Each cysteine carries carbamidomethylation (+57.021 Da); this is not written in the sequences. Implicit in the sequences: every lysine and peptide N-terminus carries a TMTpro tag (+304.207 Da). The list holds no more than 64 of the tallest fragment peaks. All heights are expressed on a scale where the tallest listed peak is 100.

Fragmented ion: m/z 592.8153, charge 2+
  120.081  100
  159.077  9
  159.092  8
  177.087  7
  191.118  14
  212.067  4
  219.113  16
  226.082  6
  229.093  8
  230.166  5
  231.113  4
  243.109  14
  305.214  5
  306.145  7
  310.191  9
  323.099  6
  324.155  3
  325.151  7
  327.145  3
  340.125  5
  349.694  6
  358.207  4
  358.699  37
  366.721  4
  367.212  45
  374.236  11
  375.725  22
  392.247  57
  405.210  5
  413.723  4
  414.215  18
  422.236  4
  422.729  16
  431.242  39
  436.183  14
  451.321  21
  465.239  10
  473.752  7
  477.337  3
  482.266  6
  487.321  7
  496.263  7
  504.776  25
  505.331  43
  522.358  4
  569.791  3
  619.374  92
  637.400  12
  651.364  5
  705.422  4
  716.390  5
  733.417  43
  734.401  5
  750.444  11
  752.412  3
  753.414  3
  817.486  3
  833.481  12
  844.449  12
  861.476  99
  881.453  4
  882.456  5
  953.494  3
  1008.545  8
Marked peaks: 120.081 -> imm F, 159.077 -> y2-H2O, 177.087 -> y2, 191.118 -> int(FA-CO), 219.113 -> int(FA), 229.093 -> int(NN), 243.109 -> int(NQ), 305.214 -> tag ion, 306.145 -> y3-H2O, 324.155 -> y3, 392.247 -> b1, 477.337 -> a2, 487.321 -> b2-H2O, 505.331 -> b2, 619.374 -> b3, 705.422 -> a4, 716.390 -> b4-NH3, 733.417 -> b4, 833.481 -> a5, 844.449 -> b5-NH3, 861.476 -> b5, 1008.545 -> b6
Rank 1: SLNNQFAS
Est. probability: 99%
Mods: only the fixed ones; Molecular formula: C45[13C]7H82N12[15N]2O17; Calculated mass: 1183.6158 Da; Precursor mass error: +0.2 ppm; Intensity explained: 57%; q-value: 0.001

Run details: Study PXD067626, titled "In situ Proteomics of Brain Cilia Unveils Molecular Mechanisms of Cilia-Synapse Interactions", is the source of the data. organism=Mus musculus. The sample: extract: streptavidin-enriched biotinylated proteins; fraction: fraction 6. Proteins were cut into peptides with trypsin. Note that fragmentation was by HCD.